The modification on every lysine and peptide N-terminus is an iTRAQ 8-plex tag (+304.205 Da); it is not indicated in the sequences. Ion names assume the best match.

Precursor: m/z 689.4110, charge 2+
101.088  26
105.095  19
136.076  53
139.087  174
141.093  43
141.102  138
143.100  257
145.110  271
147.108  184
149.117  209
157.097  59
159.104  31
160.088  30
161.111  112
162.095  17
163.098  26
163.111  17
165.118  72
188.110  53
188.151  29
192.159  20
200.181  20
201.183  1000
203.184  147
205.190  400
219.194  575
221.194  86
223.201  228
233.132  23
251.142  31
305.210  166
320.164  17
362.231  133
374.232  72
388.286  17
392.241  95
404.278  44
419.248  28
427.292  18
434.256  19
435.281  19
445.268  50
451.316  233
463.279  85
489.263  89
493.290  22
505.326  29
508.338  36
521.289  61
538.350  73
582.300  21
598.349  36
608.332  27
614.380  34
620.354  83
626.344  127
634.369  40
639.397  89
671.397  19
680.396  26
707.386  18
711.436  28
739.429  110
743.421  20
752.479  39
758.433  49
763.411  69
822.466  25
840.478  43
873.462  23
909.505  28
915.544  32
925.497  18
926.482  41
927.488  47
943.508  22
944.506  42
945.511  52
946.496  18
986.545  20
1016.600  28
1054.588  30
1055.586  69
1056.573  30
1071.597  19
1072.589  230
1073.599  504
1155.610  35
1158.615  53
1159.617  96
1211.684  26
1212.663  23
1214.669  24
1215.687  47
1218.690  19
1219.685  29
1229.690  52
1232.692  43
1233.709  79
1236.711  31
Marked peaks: 451.316 (y(1) +K), 538.350 (y(2) +S), 639.397 (y(3) +T), 752.479 (y(4) +L), 915.544 (y(5) +Y), 1016.600 (y(6) +T), 362.231 (b(1) +G), 463.279 (b(2) +T), 626.344 (b(3) +Y), 739.429 (b(4) +L), 840.478 (b(5) +T), 445.268 (b(2)-H2O), 608.332 (b(3)-H2O), 822.466 (b(5)-H2O), 909.505 (b(6)-H2O), 435.281 (a(2)), 598.349 (a(3)), 711.436 (a(4)), 136.076 (imm. Y), 305.210 (intact tag)
Candidates, best first: {"GTYLTSK": "90%"}
Theoretical neutral mass: 1376.8125 Da | Precursor mass error: -3.7 ppm | Explained intensity: 17% | Bonds covered: 6 of 6 | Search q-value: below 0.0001

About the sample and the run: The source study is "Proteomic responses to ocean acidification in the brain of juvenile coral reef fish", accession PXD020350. Sampled organism(s): Acanthochromis polyacanthus. Sample details: material: whole brain; time: juvenile, 5 weeks old; extract: protein, tryptic peptides, SCX fractionated; mixed channels: control and elevated CO2 (short-term, long-term, inter-generational) for sensitive and tolerant parental phenotypes. Digestion was done with trypsin. Measured on Q Exactive HF.